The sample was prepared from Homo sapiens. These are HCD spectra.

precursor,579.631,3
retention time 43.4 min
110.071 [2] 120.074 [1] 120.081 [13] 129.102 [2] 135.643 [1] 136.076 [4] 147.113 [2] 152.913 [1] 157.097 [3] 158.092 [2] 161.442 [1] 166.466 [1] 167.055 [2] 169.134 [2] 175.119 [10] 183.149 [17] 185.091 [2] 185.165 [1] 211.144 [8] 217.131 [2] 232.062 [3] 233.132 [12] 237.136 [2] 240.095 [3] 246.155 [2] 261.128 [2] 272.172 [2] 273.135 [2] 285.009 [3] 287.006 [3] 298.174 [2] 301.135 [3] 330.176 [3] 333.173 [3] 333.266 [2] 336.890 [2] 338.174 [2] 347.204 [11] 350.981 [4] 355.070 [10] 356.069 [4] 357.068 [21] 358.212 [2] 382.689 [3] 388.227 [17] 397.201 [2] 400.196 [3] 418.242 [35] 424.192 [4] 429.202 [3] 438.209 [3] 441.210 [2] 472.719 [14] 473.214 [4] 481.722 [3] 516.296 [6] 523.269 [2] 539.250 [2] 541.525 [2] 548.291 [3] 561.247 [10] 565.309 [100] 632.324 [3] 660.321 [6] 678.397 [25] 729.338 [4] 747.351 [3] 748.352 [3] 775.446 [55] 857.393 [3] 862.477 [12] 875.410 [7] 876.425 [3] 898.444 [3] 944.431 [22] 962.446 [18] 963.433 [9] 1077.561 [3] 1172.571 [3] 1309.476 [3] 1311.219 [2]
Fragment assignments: Imm-H = 110.071 | Imm-F = 120.081 | Imm-Y = 136.076 | int. SP-28 = 157.097 | y1-17 = 158.092 | y1 = 175.119 | int. PL-28 = 183.149 | int. SP = 185.091 | int. PL = 211.144 | a2 = 233.132 | int. HV = 237.136 | y2 = 246.155 | b2 = 261.128 | int. SPL = 298.174 | y3-17 = 330.176 | y3 = 347.204 | int. PLF = 358.212 | y7^2+ = 388.227 | int. YHV = 400.196 | y4 = 418.242 | b3 = 424.192 | b7-18^2+ = 429.202 | b7^2+ = 438.209 | b8-18^2+ = 472.719 | b8-17^2+ = 473.214 | b8^2+ = 481.722 | y5-17 = 548.291 | b4 = 561.247 | y5 = 565.309 | a5 = 632.324 | b5 = 660.321 | y6 = 678.397 | b6-18 = 729.338 | b6 = 747.351 | y7 = 775.446 | b7-18 = 857.393 | y8 = 862.477 | b7 = 875.410 | b8-64 = 898.444 | b8-18 = 944.431 | b8 = 962.446 | y10 = 1077.561 | b10 = 1172.571
Matches:
- M(+15.99)LYHVSQSPLFATAR [high]
Mods: oxidation on M1
Chemical formula: C78H121N21O22S
Calculated mass: 1735.8716 Da
Backbone bonds with an ion: 13 of 14
Protein match: LanC-like protein 3 (LANCL3, Q6ZV70)
Organism: Homo sapiens